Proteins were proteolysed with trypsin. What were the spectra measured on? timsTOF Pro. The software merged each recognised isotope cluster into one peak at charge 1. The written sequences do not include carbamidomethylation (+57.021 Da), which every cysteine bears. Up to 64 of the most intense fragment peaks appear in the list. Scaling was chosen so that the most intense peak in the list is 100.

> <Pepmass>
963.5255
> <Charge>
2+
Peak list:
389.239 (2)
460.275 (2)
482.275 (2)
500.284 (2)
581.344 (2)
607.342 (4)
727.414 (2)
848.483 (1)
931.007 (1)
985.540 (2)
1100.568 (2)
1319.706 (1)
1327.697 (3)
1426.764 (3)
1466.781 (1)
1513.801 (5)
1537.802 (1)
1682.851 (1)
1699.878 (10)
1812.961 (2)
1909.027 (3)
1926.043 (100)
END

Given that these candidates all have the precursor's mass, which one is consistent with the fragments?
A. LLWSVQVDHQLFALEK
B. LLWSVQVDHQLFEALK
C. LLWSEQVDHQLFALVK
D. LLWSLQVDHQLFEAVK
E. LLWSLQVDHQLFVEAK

Result: A, LLWSVQVDHQLFALEK. How many b and y ions does each candidate match? 16 for A, 14 for B, 5 for C, 5 for D and 5 for E.

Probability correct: 0.99
Peak labels:
389.239,y3
460.275,y4
482.275,b4-H2O
500.284,b4
581.344,b5-H2O
607.342,y5
727.414,b6
848.483,y7
985.540,y8
1100.568,y9
1319.706,b11
1327.697,y11
1426.764,y12
1466.781,b12
1513.801,y13
1537.802,b13
1682.851,y14-NH3
1699.878,y14
1812.961,y15
1926.043,parent